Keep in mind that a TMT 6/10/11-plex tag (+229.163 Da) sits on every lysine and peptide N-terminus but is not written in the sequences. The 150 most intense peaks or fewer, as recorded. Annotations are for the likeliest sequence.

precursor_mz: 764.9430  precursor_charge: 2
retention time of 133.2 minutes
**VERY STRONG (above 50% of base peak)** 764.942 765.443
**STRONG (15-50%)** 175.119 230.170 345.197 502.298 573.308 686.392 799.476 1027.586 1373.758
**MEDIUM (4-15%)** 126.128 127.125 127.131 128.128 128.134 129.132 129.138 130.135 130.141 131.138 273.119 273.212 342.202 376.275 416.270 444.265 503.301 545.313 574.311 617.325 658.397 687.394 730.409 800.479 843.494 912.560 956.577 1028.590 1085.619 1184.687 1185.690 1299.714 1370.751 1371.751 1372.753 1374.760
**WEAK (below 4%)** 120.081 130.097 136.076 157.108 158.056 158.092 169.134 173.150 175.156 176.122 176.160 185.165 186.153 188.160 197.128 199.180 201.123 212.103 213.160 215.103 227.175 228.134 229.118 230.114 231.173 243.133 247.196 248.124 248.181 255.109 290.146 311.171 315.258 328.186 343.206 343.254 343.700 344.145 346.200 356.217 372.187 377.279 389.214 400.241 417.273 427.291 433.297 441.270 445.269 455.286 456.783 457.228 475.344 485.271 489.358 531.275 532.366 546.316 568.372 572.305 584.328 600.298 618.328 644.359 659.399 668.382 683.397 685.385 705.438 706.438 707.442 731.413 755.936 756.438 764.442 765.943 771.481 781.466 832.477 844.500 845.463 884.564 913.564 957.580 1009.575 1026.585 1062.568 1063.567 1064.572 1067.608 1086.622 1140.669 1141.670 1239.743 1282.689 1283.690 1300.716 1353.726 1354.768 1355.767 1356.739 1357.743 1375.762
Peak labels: 175.119 y1 +R; 290.146 y2 +D; 389.214 y3 +V; 502.298 y4 +I; 617.325 y5 +D; 730.409 y6 +L; 843.494 y7 +L; 956.577 y8 +I; 1085.619 y9 +E; 1184.687 y10 +V; 345.197 b1 +D; 444.265 b2 +V; 573.308 b3 +E; 686.392 b4 +I; 799.476 b5 +L; 912.560 b6 +L; 1027.586 b7 +D; 1140.669 b8 +I; 1239.743 b9 +V; 1354.768 b10 +D; 157.108 y1-H2O; 158.092 y1-NH3; 273.119 y2-NH3; 372.187 y3-NH3; 485.271 y4-NH3; 600.298 y5-NH3; 1067.608 y9-H2O; 584.328 y10-NH3 2+; 668.382 b4-H2O; 781.466 b5-H2O; 1009.575 b7-H2O; 416.270 a2; 545.313 a3; 658.397 a4; 771.481 a5; 884.564 a6; 755.936 precursor-H2O 2+; 764.942 precursor 2+; 185.165 int IV-CO; 199.180 int IL-CO; 201.123 int VE-CO; 213.160 int IV; 215.103 int VD; 227.175 int IL; 229.118 int VE; 243.133 int EI; 328.186 int DIV; 342.202 int VEI; 356.217 int EIL; 441.270 int LDIV; 455.286 int VEIL; 230.170 cleaved tag; 126.128 tag reporter; 127.125 tag reporter; 127.131 tag reporter; 128.128 tag reporter; 128.134 tag reporter; 129.132 tag reporter; 129.138 tag reporter; 130.135 tag reporter; 130.141 tag reporter; 131.138 tag reporter; 176.122 y1 isotope; 231.173 cleaved tag isotope; 343.206 int VEI isotope; 346.200 b1 isotope; 417.273 a2 isotope; 445.269 b2 isotope; 503.301 y4 isotope; 546.316 a3 isotope; 574.311 b3 isotope; 618.328 y5 isotope; 659.399 a4 isotope; 687.394 b4 isotope; 731.413 y6 isotope; 756.438 precursor-H2O 2+ isotope; 765.443 precursor 2+ isotope; 765.943 precursor 2+ 2nd isotope; 800.479 b5 isotope; 844.500 y7 isotope; 913.564 b6 isotope; 957.580 y8 isotope; 1028.590 b7 isotope; 1086.622 y9 isotope; 1141.670 b8 isotope; 1185.690 y10 isotope; 1355.767 b10 isotope
Proposed sequence: DVEILLDIVDR
Probability: 99%
Mods: only the fixed ones; Chemical formula: C65[13C]4H118N15[15N]O22; Calculated mass: 1527.8711 Da; Mass error: +0.2 ppm; Backbone bonds with an ion: 10 of 10; Precursor neutral mass: 1527.871 Da

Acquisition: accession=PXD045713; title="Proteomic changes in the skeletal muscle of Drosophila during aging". Species of origin: Drosophila melanogaster. Conditions of this sample: run type: fraction series; strain: w1118; material: thorax (skeletal muscle), male; mixed conditions: age 1 week and 8 weeks; fraction: 13. The digestion used trypsin. The mass spectrometer used was Orbitrap Fusion, with HCD as the fragmentation method.